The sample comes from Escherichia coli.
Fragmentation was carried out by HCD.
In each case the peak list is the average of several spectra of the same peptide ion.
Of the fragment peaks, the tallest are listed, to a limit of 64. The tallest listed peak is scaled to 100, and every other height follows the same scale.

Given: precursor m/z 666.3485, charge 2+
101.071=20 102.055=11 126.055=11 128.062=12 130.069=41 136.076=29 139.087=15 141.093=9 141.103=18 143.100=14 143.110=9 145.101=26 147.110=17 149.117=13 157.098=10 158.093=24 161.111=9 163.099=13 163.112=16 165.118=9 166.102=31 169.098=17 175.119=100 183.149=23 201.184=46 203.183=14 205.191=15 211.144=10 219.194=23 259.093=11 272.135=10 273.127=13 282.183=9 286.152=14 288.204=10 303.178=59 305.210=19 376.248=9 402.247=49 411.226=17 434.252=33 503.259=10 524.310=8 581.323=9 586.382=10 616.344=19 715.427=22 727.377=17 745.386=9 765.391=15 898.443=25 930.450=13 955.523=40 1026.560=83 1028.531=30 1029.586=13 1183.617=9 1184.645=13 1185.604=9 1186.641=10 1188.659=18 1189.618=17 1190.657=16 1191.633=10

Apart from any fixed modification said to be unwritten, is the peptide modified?
Yes, the peptide carries an iTRAQ 8-plex tag on the N-terminus.

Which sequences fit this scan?
(+304.21)-EFYADLNR
Confidence: 99%

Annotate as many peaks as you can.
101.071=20 [?] 102.055=11 [Imm-E] 126.055=11 [?] 128.062=12 [?] 130.069=41 [?] 136.076=29 [Imm-Y] 139.087=15 [?] 141.093=9 [?] 141.103=18 [?] 143.100=14 [?] 143.110=9 [?] 145.101=26 [?] 147.110=17 [?] 149.117=13 [?] 157.098=10 [?] 158.093=24 [y1-NH3+] 161.111=9 [?] 163.099=13 [?] 163.112=16 [?] 165.118=9 [?] 166.102=31 [?] 169.098=17 [?] 175.119=100 [y1+] 183.149=23 [?] 201.184=46 [?] 203.183=14 [?] 205.191=15 [?] 211.144=10 [?] 219.194=23 [?] 259.093=11 [?] 272.135=10 [y2-NH3+] 273.127=13 [?] 282.183=9 [?] 286.152=14 [?] 288.204=10 [?] 303.178=59 [?] 305.210=19 [whole tag] 376.248=9 [?] 402.247=49 [y3+] 411.226=17 [?] 434.252=33 [b1+] 503.259=10 [?] 524.310=8 [?] 581.323=9 [b2+] 586.382=10 [?] 616.344=19 [?] 715.427=22 [?] 727.377=17 [?] 745.386=9 [?] 765.391=15 [?] 898.443=25 [y7+] 930.450=13 [b5+] 955.523=40 [?] 1026.560=83 [?] 1028.531=30 [?] 1029.586=13 [?] 1183.617=9 [?] 1184.645=13 [?] 1185.604=9 [?] 1186.641=10 [?] 1188.659=18 [?] 1189.618=17 [?] 1190.657=16 [?] 1191.633=10 [?]

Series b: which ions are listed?
b1, b2 and b5.

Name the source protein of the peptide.
Free methionine-R-sulfoxide reductase (msrC, P76270), residues 5 to 12.

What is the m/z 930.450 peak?
m/z 930.450 represents b5+, namely the first 5 residues (EFYAD), charge 1+.

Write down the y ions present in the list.
y1, y3 and y7.